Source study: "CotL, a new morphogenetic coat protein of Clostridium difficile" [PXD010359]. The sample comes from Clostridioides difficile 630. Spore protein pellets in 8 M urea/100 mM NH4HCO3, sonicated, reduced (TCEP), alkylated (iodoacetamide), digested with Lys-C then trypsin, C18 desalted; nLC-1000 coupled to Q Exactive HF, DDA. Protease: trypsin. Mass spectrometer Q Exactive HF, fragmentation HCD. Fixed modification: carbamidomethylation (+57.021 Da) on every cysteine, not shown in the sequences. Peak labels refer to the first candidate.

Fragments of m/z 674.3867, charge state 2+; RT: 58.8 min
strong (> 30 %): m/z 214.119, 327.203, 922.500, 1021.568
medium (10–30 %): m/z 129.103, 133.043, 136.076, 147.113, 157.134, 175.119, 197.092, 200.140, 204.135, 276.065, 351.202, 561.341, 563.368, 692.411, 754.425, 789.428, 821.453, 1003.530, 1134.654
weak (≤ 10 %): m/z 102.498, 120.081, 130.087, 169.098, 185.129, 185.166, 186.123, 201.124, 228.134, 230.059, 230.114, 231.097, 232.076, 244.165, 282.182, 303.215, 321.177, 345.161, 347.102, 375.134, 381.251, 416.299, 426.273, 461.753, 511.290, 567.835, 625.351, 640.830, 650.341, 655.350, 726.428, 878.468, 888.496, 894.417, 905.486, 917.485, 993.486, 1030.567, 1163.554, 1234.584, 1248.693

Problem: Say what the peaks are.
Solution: 175.119: y1 | 303.215: y2 | 416.299: y3 | 563.368: y4 | 692.411: y5 | 821.453: y6 | 922.500: y7 | 461.753: y7++ | 1021.568: y8 | 511.290: y8++ | 1134.654: y9 | 567.835: y9++ | 1248.693: y10 | 214.119: b2 | 327.203: b3 | 426.273: b4 | 197.092: b2-NH3 | 186.123: a2 | 200.140: int. NL-CO | 201.124: int. VT | 228.134: int. NL | 231.097: int. TE | 120.081: F immonium

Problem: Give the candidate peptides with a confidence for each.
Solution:
1. VNLVTEEFIKR, probability 99%

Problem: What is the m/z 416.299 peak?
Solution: The ion y3 gives the peak at m/z 416.299; it corresponds to the last 3 residues (IKR), charge 1+.

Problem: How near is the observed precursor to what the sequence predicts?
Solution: theoretical_mz=674.3852; error=+2.3 ppm.

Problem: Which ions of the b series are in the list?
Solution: b2, b3 and b4.